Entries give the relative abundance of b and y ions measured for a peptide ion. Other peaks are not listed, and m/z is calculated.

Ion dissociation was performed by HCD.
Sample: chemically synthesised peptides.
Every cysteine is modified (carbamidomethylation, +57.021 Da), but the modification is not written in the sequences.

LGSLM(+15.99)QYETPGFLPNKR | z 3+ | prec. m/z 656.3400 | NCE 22
171.113 11 b2
175.119 4 y1
257.658 7 y4^2
258.145 15 b3
314.200 5 y5^2
371.229 8 b4
387.735 3 y6^2
416.245 2 y7^2
464.772 100 y8^2
514.310 42 y4
515.296 30 y9^2
518.264 10 b5
579.817 19 y10^2
627.394 9 y5
646.323 9 b6
661.349 36 y11^2
725.378 39 y12^2
774.462 6 y6
798.896 67 y13^2
809.386 6 b7
831.484 8 y7
855.438 13 y14^2
898.954 16 y15^2
927.464 37 y16^2
928.536 32 y8
938.429 11 b8
1029.584 2 y9
1039.476 13 b9
1193.551 3 b11
1340.619 4 b12

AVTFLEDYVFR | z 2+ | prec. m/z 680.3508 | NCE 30
171.113 40 b2
175.119 9 y1
272.160 32 b3
322.187 13 y2
419.229 5 b4
421.256 9 y3
471.240 3 y7^2
532.313 4 b5
544.774 2 y8^2
584.319 28 y4
595.298 2 y9^2
661.356 2 b6
699.346 35 y5
828.389 92 y6
941.473 100 y7
1088.541 44 y8
1189.589 54 y9

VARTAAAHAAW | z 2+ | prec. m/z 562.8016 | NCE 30
205.097 10 y1
276.134 5 y2
347.171 2 y3
389.720 91 b8^2
425.238 100 b9^2
460.757 66 b10^2
484.230 3 y4
570.336 2 b6
641.373 19 b7
778.432 7 b8
849.469 3 b9